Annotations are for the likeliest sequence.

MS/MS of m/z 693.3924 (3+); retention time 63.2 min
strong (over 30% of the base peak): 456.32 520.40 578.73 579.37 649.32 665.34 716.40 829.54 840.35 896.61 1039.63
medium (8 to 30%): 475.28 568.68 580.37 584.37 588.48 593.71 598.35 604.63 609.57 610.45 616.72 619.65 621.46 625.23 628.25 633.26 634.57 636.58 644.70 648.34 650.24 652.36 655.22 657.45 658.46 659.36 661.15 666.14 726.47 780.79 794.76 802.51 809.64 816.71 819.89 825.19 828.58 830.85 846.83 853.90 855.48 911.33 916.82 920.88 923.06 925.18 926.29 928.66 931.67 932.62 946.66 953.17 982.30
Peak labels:
475.28  y4
588.48  y5 +I
716.40  y6 +Q
829.54  y7 +L
584.37  y10^2+ +QPI
855.48  y15^2+
726.47  b7
456.32  b9^2+ +NA
802.51  b15^2+
520.40  y9^2+ or b10^2+
1039.63  y9 or b10
First choice: IIAATIE(+14.02)NAQPILQIDNAR
Estimated confidence: 65%
Measured neutral mass: 2077.155 Da

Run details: Species in the dataset: Mus musculus and Rattus norvegicus. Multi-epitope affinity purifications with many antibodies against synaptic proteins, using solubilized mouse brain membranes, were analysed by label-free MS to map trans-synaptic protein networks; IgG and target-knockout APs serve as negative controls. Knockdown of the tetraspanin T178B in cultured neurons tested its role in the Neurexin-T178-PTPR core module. Proteolytic enzyme: trypsin. Fragment m/z values are accurate only to about 0.5.